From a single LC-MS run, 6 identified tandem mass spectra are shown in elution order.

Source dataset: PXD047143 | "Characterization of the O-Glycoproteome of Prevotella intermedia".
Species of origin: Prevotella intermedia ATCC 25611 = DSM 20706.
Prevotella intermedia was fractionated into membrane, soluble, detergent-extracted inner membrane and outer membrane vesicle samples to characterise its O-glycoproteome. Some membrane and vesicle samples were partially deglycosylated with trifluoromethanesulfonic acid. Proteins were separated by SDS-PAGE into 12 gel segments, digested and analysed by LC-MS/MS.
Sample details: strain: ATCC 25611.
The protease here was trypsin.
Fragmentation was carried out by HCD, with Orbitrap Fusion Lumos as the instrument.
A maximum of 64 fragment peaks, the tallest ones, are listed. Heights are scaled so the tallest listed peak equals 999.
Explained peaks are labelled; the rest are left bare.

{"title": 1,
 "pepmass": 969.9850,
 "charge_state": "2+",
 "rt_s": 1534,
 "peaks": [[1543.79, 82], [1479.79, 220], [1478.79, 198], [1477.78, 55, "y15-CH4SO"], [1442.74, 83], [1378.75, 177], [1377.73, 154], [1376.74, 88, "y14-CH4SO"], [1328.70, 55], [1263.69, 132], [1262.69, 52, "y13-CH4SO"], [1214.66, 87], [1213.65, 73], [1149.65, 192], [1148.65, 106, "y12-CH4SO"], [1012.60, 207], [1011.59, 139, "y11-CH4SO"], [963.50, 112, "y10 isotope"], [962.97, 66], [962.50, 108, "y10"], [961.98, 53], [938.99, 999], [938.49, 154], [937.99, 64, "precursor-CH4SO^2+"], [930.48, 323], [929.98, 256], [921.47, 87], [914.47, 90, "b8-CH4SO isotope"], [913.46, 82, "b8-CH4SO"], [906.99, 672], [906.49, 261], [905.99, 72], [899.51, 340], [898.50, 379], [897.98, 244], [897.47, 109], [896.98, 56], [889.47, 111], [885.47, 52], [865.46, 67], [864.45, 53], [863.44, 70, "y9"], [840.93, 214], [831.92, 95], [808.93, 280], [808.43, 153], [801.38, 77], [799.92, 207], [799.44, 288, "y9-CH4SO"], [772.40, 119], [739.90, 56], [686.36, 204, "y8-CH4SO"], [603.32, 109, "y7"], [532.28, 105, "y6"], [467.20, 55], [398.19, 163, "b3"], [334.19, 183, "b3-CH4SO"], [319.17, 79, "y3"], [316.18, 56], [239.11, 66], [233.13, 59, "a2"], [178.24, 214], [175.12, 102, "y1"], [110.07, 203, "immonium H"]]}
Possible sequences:
1. M[Oxidation]IHTNNHLVIM[Oxidation]AGGVGSR, probability 90%
Share of listed intensity explained: 24%; Order taken from the database: M1-H3, T4-L8, I10-M11, G13-V15, G16-S17

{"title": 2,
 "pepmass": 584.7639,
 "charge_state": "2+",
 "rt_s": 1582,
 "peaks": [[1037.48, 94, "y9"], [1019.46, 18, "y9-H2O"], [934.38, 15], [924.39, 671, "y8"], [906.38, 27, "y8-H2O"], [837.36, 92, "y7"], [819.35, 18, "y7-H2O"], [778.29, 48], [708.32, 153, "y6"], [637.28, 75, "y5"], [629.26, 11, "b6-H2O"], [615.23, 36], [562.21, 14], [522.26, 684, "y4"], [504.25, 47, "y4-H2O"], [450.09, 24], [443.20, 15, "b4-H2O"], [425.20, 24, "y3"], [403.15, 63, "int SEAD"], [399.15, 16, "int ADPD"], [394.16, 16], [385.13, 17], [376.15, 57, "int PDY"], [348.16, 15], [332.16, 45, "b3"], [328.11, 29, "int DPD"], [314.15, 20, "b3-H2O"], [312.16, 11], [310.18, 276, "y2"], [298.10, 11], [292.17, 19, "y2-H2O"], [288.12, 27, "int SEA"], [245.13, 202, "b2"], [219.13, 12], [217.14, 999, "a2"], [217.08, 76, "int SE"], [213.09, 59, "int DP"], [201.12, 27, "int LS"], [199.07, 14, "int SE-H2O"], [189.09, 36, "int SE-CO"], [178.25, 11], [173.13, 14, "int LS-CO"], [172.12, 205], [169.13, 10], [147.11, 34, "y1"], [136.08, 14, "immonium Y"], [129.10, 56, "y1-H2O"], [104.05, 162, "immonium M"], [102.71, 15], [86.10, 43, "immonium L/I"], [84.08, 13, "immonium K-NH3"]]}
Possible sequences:
1. MLSEADPDYK, probability 99%
Share of listed intensity explained: 90%; Order taken from the database: none

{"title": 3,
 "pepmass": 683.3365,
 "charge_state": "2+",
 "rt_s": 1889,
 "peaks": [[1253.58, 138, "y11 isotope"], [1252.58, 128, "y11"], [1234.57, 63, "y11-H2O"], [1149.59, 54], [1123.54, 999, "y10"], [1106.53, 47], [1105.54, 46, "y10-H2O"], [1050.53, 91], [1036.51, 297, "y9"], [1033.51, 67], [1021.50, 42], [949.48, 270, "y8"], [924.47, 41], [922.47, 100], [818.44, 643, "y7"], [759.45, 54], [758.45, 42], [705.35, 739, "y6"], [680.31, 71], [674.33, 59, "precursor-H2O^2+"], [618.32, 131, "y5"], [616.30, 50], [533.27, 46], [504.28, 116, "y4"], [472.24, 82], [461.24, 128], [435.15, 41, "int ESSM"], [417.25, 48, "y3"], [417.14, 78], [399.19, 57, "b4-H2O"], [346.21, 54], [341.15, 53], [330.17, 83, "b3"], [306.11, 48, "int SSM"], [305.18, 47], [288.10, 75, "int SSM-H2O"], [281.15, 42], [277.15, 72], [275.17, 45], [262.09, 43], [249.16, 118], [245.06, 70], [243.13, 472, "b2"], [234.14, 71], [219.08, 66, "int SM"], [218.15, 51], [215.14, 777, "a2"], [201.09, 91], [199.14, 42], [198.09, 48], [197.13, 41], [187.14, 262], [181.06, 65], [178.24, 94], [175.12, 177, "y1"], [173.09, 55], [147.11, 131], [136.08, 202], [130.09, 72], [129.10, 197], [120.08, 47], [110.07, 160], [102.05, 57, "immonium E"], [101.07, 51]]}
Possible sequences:
1. IESSMISNSIER, probability 99%
Share of listed intensity explained: 63%; Taxon: Prevotella intermedia; Order taken from the database: I10-E11

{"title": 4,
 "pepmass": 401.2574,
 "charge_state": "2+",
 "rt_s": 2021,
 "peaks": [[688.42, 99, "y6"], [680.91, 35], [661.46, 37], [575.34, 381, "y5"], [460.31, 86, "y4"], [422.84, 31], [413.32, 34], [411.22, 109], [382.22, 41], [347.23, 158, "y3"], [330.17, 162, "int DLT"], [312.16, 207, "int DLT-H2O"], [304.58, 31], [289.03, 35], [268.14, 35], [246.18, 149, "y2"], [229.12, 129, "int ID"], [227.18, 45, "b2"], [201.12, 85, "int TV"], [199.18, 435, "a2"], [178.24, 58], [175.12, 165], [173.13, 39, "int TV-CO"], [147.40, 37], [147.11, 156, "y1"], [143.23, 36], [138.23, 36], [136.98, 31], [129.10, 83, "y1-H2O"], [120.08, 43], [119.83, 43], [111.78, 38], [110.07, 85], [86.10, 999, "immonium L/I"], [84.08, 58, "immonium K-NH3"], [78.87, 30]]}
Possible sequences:
1. LIDLTVK, probability 99%
Share of listed intensity explained: 77%; Order taken from the database: none

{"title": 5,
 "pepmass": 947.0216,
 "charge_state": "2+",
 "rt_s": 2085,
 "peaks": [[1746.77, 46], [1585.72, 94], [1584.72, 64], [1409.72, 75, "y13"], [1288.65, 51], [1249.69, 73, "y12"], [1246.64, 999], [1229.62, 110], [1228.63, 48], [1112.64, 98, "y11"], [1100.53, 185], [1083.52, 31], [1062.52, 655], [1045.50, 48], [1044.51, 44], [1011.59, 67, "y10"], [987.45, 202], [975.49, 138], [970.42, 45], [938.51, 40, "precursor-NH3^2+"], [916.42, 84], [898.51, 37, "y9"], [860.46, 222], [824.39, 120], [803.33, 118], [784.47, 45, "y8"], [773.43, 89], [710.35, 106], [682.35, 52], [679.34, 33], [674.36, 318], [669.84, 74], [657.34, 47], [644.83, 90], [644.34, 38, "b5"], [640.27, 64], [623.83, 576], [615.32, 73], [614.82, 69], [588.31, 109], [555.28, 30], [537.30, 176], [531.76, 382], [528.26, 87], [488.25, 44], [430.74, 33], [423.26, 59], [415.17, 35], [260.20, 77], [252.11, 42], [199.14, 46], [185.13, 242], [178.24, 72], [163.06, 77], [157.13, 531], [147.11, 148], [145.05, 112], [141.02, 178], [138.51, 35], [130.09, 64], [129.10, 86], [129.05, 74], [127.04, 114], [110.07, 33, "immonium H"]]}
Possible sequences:
1. KIELC[Carbamidomethyl]HTLNGSALALPR, probability 90%
Share of listed intensity explained: 6%; Order taken from the database: K1-L4, G10-R17

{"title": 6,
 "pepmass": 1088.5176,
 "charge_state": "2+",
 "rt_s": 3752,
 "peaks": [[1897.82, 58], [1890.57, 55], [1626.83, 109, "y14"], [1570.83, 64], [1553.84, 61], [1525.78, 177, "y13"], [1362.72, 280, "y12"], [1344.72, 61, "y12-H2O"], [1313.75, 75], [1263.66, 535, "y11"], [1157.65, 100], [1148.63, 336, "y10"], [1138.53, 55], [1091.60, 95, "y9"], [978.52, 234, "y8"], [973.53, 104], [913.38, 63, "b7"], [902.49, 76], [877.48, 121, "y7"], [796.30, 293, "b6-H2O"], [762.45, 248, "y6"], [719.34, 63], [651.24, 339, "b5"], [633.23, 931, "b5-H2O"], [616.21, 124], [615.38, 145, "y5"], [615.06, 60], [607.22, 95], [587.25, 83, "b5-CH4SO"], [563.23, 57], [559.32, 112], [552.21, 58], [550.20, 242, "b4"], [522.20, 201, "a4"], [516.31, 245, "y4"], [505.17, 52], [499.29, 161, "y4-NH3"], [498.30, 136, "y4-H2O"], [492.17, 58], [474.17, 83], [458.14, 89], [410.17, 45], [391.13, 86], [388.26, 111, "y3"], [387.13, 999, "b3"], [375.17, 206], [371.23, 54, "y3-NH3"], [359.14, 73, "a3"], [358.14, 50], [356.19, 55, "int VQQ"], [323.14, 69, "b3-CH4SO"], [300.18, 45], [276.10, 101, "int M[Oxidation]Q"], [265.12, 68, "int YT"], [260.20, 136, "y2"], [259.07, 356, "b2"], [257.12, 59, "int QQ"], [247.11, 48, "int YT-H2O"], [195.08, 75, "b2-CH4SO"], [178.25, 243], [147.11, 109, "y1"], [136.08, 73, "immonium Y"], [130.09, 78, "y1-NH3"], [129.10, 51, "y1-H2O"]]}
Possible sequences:
1. [Gln->pyro-Glu]-QM[Oxidation]QYTYVDGLTDFVQQLK, probability 99%
Share of listed intensity explained: 78%; Order taken from the database: Q1-M2